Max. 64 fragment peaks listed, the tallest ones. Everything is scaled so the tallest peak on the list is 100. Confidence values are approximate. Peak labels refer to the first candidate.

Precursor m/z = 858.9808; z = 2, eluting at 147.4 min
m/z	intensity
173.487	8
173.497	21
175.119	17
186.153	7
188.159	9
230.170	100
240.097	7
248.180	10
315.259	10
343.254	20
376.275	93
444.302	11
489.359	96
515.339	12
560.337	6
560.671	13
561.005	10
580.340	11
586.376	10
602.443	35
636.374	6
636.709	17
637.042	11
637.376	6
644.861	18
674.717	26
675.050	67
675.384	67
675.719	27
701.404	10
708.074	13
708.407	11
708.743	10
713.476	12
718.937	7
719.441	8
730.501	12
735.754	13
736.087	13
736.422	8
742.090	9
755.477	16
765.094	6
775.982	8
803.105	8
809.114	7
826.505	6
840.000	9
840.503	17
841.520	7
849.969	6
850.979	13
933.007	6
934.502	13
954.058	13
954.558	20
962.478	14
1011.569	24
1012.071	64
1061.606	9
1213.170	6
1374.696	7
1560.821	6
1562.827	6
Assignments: 175.119 -> y1; 755.477 -> y7; 1374.696 -> y13; 343.254 -> b1; 444.302 -> b2; 515.339 -> b3; 586.376 -> b4; 962.478 -> b7; 315.259 -> a1; 849.969 -> prec-H2O++; 230.170 -> tag ion
Top candidate: [+229.1629]-LTAASC[+57.0215]EPLASVLR (confidence 0.90)
Matched intensity: 19% | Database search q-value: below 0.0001 | Residues the ladder does not order: S5-E7, P8-L13

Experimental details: Source organism: Sus scrofa domesticus. Proteolysis was carried out with trypsin. Spectra from Orbitrap Fusion, fragmentation method HCD.